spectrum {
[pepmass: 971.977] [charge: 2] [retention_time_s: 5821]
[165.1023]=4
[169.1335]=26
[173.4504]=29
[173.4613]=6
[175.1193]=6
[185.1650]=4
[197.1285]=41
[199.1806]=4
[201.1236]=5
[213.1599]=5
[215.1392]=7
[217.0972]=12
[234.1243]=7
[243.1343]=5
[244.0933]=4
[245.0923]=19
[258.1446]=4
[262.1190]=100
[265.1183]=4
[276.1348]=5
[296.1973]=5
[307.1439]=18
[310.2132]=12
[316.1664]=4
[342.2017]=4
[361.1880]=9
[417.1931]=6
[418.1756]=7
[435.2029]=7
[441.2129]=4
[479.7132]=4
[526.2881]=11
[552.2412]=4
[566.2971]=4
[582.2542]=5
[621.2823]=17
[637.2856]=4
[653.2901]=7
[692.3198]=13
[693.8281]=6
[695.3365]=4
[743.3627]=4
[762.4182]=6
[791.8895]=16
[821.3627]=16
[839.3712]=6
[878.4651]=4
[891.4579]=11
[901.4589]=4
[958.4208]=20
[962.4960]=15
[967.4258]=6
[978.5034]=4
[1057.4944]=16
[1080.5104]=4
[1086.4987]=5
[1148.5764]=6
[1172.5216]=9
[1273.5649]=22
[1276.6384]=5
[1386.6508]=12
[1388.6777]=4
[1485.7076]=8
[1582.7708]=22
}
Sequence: FNVPVITDVHEAWQC[Carbamidomethyl]K [very strong, 99%]
Molecular formula: C88H131N23O25S; Monoisotopic mass: 1941.9407 Da; Explained intensity: 70%; Backbone bonds with an ion: 13 of 15; From protein: 2-dehydro-3-deoxyphosphooctonate aldolase (kdsA, Q8RE91); Position in protein: 91-106; Taxon: Fusobacterium nucleatum; Residues whose order the peaks leave open: F1-N2, C15-K16
Fragment annotation:
int VP-CO: 169.1335
int VI-CO: 185.1650
int VP: 197.1285
int VI: 213.1599
int IT: 215.1392
a2: 234.1243
b2-NH3: 245.0923
b2: 262.1190
int VPV: 296.1973
y2: 307.1439
int PVI: 310.2132
b3: 361.1880
y3-H2O: 417.1931
y3-NH3: 418.1756
y3: 435.2029
b4-NH3: 441.2129
int PVITD: 526.2881
y4: 621.2823
y10 2+: 637.2856
y5: 692.3198
y11 2+: 693.8281
y12 2+: 743.3627
y13 2+: 791.8895
y6: 821.3627
y7: 958.4208
y8: 1057.4944
y9: 1172.5216
y10: 1273.5649
y11: 1386.6508
y12: 1485.7076
y13: 1582.7708

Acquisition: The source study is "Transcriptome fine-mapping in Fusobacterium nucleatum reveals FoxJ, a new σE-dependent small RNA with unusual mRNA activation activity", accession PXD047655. Organism(s): Fusobacterium nucleatum subsp. nucleatum ATCC 23726. Experimental condition: strain: ATCC 23726; material: cells; genome: NZ_CP028109.1. The protease used was trypsin. Peptides were fragmented with HCD and the spectra were recorded on Orbitrap Fusion.